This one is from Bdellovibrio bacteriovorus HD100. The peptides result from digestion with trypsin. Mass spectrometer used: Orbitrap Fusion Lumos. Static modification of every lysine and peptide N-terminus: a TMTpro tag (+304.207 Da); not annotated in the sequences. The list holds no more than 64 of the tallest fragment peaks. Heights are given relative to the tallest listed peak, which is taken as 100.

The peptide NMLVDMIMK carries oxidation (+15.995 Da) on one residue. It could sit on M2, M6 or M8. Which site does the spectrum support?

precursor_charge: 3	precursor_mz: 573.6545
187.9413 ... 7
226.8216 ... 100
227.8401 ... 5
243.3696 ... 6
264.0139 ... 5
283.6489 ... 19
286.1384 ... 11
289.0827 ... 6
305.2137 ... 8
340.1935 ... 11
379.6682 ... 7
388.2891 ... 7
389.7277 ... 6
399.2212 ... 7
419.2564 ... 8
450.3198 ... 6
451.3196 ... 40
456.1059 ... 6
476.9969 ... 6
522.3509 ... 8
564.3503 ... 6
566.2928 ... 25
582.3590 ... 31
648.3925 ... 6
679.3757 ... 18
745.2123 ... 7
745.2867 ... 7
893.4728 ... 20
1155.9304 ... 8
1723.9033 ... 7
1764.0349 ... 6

There is a fit between b2+ at 566.2928, b3+ at 679.3757 and b5+ at 893.4728 and M2, and none between b2+ at 566.2928, b3+ at 679.3757 and b5+ at 893.4728 and M6. The site that agrees with b2+ at 566.2928, y2+ at 582.3590 and b5+ at 893.4728 is M2 and not M8. It sits on M2: NM[Oxidation]LVDMIMK.

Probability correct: 99%
Marked peaks: 305.2137 is intact tag, 419.2564 is b1+, 451.3196 is y1+, 564.3503 is y2-H2O+, 566.2928 is b2+, 582.3590 is y2+, 679.3757 is b3+, 893.4728 is b5+